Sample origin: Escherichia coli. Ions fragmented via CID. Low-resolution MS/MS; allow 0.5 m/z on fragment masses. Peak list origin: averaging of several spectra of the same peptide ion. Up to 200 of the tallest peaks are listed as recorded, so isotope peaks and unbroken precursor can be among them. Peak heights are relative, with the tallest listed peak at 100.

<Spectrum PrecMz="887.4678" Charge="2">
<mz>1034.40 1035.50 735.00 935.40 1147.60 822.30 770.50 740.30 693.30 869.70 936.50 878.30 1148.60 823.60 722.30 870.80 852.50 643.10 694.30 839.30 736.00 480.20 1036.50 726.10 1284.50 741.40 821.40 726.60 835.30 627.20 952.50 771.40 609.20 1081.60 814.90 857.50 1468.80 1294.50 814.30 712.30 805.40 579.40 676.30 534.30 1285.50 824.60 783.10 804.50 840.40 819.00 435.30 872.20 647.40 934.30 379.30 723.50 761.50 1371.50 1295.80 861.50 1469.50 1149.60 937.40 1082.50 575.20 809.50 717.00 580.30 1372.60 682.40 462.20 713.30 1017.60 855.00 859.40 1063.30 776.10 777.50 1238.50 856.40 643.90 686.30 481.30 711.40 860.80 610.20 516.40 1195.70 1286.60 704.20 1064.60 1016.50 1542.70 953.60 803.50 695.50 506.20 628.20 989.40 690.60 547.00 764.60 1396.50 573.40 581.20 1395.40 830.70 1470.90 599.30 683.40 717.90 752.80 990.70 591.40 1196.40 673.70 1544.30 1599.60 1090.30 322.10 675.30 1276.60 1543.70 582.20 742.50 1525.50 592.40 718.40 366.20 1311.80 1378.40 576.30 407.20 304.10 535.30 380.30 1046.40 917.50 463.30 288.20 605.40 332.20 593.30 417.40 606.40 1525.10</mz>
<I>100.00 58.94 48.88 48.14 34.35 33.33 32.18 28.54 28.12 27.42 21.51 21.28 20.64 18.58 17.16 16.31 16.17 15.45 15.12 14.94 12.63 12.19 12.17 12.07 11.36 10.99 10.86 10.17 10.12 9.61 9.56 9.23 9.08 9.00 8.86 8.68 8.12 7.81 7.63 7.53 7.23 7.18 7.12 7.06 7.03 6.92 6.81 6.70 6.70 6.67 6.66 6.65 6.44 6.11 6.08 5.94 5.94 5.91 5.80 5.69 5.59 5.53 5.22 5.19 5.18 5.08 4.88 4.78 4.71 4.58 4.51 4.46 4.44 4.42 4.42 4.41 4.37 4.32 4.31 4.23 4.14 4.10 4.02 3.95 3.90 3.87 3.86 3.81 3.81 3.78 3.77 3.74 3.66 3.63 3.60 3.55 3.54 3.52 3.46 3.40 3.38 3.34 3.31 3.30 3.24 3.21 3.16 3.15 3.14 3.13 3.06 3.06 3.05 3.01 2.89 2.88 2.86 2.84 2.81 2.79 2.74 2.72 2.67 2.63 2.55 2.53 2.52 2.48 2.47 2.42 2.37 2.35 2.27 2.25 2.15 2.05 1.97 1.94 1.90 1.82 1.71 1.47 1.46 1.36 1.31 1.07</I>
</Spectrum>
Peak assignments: y4+ 480.20, y4+ M+1 481.30, a6+ 599.30, b6-H2O+ 609.20, b6+ 627.20, b6+ M+1 628.20, y11++ 643.10, y6-H2O+ 675.30, y6-NH3+ 676.30, y6+ 693.30, y6+ M+1 694.30, a7+ 712.30, b7-H2O+ 722.30, y13++ 735.00, b7+ 740.30, b7+ M+1 741.40, y14++ 770.50, b8-H2O+ 821.40, y7+ 822.30, b8+ 839.30, b8+ M+1 840.40, p-H2O++ 878.30, y8+ 935.40, y8+ M+1 936.50, b9+ 952.50, b9+ M+1 953.60, y9-H2O+ 1016.50, y9+ 1034.40, y9+ M+1 1035.50, b10+ 1081.60, b10+ M+1 1082.50, y10+ 1147.60, y10+ M+1 1148.60, b12-H2O+ 1276.60, y11+ 1284.50, y11+ M+1 1285.50, b12+ 1294.50, y13+ 1468.80, b14+ 1542.70, b14+ M+1 1543.70
Hits:
  FSAPSHIVLENVTFGR (confident)
Bond coverage: 10 of 15 | From protein: AsmA family protein YicH (yicH, P31433) | Residues: 56-71 | Stretches of unproven order: F1-S2, P4-S5, N11-V12, T13-F14, G15-R16